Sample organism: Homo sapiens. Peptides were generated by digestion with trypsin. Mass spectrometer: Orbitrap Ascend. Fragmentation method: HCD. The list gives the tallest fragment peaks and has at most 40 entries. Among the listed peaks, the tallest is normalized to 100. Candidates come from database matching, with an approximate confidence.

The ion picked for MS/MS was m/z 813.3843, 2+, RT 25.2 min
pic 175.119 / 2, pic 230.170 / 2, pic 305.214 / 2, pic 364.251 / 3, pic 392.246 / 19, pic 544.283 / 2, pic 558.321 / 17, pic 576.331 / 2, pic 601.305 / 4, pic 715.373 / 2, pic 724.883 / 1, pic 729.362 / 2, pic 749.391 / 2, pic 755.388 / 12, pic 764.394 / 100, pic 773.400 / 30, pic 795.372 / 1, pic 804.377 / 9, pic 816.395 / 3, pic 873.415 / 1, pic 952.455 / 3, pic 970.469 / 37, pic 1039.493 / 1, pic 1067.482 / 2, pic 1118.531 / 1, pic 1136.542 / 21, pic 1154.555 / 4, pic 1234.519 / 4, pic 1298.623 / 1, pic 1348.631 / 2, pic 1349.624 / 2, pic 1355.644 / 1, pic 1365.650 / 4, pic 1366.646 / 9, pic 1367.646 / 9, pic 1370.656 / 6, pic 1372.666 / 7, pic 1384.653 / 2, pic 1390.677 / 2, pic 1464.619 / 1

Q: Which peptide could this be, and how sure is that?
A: [TMTpro]-SPS[Phospho]PGSQGPAGSGR
Match confidence: high

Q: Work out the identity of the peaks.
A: y1 (175.119) | y6 (544.283) | y7 (601.305) | y8 (729.362) | y9 (816.395) | y10 (873.415) | y11 (970.469) | y13 (1234.519) | b1 (392.246) | y11-H2O (952.455) | y12-H3PO4 (1039.493) | y13-H3PO4 (1136.542) | b3-H3PO4 (558.321) | a1 (364.251) | precursor-H3PO4 2+ (764.394) | precursor-H2O 2+ (804.377) | whole tag (305.214)